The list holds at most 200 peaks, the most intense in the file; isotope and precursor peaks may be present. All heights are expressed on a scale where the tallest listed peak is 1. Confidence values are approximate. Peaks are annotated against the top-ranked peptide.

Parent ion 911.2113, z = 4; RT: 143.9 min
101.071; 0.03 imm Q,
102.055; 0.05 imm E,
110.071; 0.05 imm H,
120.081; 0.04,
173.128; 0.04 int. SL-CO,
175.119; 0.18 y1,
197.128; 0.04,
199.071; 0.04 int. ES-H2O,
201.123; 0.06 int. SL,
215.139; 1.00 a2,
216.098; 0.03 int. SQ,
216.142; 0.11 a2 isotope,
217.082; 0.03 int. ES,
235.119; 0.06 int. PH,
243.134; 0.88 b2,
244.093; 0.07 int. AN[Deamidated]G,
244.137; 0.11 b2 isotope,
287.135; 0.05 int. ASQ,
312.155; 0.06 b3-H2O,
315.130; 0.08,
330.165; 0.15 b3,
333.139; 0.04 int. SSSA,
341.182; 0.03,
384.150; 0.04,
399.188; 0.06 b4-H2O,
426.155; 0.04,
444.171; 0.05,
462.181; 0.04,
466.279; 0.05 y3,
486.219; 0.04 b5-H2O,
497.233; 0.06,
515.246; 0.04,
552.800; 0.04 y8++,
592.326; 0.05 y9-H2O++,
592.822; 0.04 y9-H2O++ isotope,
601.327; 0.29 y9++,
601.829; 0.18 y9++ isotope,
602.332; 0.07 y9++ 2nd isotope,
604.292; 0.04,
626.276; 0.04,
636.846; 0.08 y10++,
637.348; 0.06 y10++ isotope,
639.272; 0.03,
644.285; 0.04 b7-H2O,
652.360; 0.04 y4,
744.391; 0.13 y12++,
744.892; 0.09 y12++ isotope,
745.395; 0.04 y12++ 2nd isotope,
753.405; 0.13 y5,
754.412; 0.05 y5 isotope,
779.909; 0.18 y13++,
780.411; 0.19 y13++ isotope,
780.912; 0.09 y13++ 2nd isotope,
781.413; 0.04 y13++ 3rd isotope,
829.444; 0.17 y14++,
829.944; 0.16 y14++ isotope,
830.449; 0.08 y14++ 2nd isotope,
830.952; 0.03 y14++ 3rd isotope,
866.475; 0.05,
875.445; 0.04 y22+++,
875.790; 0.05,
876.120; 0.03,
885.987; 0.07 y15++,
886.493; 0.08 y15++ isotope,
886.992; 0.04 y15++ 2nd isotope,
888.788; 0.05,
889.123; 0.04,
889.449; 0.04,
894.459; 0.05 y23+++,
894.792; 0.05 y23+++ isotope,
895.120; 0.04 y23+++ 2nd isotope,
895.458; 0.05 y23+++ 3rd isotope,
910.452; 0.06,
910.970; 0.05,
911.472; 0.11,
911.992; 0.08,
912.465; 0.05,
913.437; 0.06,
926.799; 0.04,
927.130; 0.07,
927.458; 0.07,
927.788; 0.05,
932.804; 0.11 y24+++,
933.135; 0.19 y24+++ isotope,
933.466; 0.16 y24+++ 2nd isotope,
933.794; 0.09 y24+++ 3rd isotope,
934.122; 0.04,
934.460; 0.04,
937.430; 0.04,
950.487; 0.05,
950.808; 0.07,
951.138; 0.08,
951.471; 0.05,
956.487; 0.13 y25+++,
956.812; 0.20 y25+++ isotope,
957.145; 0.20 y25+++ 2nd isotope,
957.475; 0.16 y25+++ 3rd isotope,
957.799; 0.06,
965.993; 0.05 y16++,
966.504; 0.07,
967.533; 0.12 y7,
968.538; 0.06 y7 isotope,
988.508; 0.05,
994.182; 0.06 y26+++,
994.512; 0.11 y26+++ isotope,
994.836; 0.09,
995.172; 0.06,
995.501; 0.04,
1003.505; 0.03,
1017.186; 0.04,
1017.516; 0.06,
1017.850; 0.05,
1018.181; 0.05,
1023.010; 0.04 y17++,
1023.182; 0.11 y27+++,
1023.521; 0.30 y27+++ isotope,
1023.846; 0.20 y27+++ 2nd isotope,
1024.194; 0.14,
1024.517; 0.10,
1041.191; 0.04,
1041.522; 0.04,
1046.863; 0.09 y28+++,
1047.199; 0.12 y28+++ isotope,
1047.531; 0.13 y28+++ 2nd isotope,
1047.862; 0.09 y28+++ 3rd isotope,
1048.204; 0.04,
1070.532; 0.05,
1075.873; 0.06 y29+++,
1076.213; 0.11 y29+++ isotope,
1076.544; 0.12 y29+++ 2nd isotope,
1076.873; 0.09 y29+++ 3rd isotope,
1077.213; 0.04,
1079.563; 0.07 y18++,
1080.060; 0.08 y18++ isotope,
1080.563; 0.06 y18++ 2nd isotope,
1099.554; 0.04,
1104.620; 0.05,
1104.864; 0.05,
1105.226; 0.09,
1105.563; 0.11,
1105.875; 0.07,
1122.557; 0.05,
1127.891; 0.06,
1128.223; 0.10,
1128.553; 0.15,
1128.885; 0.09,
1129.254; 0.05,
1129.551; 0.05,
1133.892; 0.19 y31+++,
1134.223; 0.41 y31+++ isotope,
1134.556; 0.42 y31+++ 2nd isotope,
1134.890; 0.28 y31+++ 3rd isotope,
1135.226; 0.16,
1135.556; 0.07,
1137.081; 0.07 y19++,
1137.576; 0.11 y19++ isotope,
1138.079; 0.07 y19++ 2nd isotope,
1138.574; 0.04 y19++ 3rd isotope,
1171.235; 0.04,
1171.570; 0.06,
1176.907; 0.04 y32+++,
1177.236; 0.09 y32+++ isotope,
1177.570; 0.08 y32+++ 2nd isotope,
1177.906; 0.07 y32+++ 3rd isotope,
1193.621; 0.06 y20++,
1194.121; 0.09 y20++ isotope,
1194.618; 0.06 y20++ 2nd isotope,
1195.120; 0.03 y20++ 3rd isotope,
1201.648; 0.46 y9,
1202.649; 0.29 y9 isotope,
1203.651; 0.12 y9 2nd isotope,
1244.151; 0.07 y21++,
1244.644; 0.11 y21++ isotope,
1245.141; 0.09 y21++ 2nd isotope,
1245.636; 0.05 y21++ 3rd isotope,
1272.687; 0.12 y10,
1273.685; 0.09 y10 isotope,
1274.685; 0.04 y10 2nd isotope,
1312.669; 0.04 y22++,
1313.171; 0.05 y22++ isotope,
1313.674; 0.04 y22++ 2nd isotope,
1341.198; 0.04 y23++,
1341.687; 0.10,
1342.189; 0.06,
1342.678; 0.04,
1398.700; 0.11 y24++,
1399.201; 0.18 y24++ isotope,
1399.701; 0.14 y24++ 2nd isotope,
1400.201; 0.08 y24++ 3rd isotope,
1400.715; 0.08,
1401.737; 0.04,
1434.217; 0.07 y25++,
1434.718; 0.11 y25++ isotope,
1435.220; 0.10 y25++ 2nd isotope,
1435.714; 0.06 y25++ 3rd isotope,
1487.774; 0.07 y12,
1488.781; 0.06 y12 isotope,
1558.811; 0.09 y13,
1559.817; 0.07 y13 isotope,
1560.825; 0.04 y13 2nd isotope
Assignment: IESSSASLAN[Deamidated]GHTLDLNC[Carbamidomethyl]LVASQAPHTITWYKR
Assignment confidence: 98%
Close rivals: none close
Modified residues: deamidation on N10 and carbamidomethylation on C18; Chemical formula: C158H249N45O52S; Bond coverage: 29 of 32; Taxon: Homo sapiens; Precursor neutral mass: 3640.816 Da; Order not shown by the fragments: S22-Q23, T27-I28, Y31-K32

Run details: Sample organism: Homo sapiens. Sample details: material: prostate tissue, FFPE radical prostatectomy; extract: whole cell protein extract, FASP digest; method: super-SILAC spike-in, SAX fractionation, Q Exactive. For digestion, trypsin was used. Spectra were acquired by HCD fragmentation.